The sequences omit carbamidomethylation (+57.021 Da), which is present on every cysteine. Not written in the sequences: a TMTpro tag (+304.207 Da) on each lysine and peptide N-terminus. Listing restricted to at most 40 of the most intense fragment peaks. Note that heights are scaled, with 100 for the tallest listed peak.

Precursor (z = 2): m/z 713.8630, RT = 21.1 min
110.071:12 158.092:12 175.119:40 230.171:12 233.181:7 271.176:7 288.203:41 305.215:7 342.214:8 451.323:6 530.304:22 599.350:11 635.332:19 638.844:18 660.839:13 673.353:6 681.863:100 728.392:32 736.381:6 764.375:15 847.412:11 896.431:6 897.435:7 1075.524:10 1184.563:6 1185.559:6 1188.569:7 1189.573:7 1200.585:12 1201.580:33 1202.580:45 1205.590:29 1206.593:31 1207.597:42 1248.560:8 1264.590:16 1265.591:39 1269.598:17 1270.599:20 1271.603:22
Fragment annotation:
- y1 +R, 175.119
- y2 +L, 288.203
- b3 +NTD, 635.332
- b4 +E, 764.375
- y1-NH3, 158.092
- y2-NH3, 271.176
- y5-CH4SO, 599.350
- y6-CH4SO, 728.392
- b5-CH4SO, 847.412
- b7-CH4SO, 1075.524
- a4, 736.381
- precursor-CH4SO²⁺, 681.863
- intact tag, 305.215
Candidate sequences:
1. NTDEM(+15.99)VELR, probability 99%
Elemental formula: C52[13C]7H100N14[15N]2O22S | Theoretical neutral mass: 1425.7094 Da | Share of listed intensity explained: 41% | Backbone bonds with an ion: 4 of 8 | Source protein: Heterogeneous nuclear ribonucleoprotein K (HNRNPK, P61978) | Taxon: Homo sapiens | Precursor neutral mass: 1425.711 Da

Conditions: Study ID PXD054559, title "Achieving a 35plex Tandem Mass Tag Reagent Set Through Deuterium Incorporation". Sample origin: Homo sapiens. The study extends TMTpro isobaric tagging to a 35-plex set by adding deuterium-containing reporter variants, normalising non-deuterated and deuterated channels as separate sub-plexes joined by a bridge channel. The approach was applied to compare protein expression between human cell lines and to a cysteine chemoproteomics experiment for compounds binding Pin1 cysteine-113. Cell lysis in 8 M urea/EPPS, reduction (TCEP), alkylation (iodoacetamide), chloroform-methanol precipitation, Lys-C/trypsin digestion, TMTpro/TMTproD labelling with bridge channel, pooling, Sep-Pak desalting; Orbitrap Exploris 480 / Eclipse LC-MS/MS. Sample details: material: cells. The proteins underwent trypsin digestion. Acquired with HCD fragmentation.